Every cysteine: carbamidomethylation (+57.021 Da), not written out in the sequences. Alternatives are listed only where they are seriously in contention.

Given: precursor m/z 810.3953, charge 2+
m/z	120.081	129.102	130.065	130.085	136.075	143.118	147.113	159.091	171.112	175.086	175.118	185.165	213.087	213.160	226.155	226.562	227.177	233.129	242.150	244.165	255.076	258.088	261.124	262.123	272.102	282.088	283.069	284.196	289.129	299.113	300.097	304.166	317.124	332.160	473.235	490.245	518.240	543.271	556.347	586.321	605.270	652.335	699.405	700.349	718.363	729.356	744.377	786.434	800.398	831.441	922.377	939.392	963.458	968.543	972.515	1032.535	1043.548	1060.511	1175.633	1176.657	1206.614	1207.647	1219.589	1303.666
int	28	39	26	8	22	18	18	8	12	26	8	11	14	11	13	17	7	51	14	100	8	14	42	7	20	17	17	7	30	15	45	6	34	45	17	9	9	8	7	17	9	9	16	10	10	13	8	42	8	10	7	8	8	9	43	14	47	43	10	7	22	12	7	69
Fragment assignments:
244.165	y2
1303.666	y11
233.129	internal PY-28
1043.548	y9
300.097	b2-17
332.160	internal PYA
972.515	y8
786.434	y7
261.124	internal PY
129.102	y1-18
317.124	b2
289.129	a2
136.075	immonium Y
1206.614	y10
147.113	y1
473.235	y4
586.321	y5
699.405	y6
299.113	b2-18
213.087	internal DP
226.155	y2-18
652.335	y11^2
605.270	internal PYAWS
518.240	internal PYAW
159.091	immonium W
130.085	y1-17
227.177	internal LL
First choice: NW(ox)PYAWSLLNDPK
Conf.: fair, 75%
Other contenders: nothing close
Observed mass: 1618.776 Da

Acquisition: The biological material was derived from Fervidobacterium pennivorans DSM 9078. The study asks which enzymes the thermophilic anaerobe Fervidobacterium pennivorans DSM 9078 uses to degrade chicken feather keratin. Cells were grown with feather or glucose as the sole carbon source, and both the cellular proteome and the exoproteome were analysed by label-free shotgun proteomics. Experimental condition: strain: DSM 9078; genome: CP003260. The protease here was trypsin. The instrument used was Orbitrap Exploris 480.